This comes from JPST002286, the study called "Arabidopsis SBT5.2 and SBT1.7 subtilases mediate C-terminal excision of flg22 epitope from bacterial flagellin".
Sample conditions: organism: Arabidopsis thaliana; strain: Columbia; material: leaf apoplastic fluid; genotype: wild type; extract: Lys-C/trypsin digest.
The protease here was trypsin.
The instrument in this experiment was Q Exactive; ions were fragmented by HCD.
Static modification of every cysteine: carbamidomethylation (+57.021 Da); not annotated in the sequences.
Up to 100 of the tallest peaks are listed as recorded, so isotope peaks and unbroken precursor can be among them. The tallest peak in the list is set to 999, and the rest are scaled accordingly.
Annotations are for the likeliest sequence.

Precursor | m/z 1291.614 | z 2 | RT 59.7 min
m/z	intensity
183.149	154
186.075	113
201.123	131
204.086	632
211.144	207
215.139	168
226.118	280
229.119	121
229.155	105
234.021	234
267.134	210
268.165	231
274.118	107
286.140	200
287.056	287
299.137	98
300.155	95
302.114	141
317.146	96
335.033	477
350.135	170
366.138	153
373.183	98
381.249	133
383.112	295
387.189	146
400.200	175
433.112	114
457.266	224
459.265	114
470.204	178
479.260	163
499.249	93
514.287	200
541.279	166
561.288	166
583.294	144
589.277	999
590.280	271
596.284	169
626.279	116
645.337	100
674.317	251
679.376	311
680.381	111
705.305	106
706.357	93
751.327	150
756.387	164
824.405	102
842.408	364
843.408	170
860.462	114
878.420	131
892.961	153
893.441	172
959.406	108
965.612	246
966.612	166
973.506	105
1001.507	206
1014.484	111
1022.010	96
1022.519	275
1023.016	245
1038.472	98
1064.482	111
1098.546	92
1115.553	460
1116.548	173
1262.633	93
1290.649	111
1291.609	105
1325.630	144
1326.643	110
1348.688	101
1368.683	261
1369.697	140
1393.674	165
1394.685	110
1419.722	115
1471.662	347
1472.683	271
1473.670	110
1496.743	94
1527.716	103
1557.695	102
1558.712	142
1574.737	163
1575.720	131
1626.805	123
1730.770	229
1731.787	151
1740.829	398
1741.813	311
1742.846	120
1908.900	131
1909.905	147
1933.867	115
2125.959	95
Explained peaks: y4 = 457.266; y5 = 514.287; y6 = 674.317; y8 = 842.408; b3 = 317.146; b9 = 1001.507; b10 = 1115.553; b13 = 1368.683; b14 = 1496.743; b16 = 1740.829; b18 = 1908.900; b20 = 2125.959; y2-H2O = 229.119; y8-H2O = 824.405; b3-H2O = 299.137; b5-H2O = 499.249; a9 = 973.506; prec++ = 1291.609; GPL internal = 268.165; GPLL internal = 381.249; PACGPL internal = 596.284; PGVQED internal = 626.279; y8 isotope = 843.408; b10 isotope = 1116.548; b13 isotope = 1369.697; b18 isotope = 1909.905
Candidate: TSQVTVTFHNPGVQEDPACGPLLD
Confidence: 90%
Chemical formula: C111H172N30O39S; Calculated mass: 2581.2119 Da; Backbone bonds with an ion: 9 of 23; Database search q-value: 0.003; Protein: F17A17.37 protein (ATHA2-1, Q9SFB1); Order not fixed by the main ion series: T1-Q3, V4-H9, P11-V13, E15-D16, P17-A18, P21-D24